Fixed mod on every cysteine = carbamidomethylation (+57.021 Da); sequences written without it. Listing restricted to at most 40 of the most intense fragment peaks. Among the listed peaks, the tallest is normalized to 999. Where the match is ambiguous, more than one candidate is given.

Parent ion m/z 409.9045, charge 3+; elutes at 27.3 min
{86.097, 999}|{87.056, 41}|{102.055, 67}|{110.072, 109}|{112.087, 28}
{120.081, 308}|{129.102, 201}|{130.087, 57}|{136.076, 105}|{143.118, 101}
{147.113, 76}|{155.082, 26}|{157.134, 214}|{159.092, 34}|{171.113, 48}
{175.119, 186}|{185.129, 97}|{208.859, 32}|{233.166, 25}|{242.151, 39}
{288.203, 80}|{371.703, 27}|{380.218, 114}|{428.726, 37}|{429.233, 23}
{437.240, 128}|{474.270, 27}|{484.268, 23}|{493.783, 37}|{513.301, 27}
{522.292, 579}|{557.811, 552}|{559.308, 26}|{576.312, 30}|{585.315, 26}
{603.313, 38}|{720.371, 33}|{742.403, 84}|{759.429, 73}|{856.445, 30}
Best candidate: LAGINPMSLRR
Conf.: confident
Modifications: none; Molecular formula: C52H94N18O14S; Monoisotopic mass: 1226.6918 Da; Error: -0.1 ppm; Backbone bonds with an ion: 6 of 10; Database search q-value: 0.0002; Neutral mass: 1226.692 Da
Interpreted peaks: immonium L/I = 86.10, immonium N = 87.06, immonium R-NH3 = 112.09, internal GI-CO = 143.12, a2 = 157.13, internal GI = 171.11, y1 = 175.12, b2 = 185.13, b3 = 242.15, y6-NH3²⁺ = 371.70, y6²⁺ = 380.22, y7-NH3²⁺ = 428.73, y7²⁺ = 437.24, y8²⁺ = 493.78, y9²⁺ = 522.29, y10²⁺ = 557.81, internal PMSLR = 585.32, y6-NH3 = 742.40, y6 = 759.43, y7-NH3 = 856.45

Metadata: The sample originates from Pocillopora acuta. Experimental condition: material: whole larvae (pool of 10); time: planula larva. Protein cleavage by trypsin. Mass spectrometer: Q Exactive HF. Fragmentation method: HCD.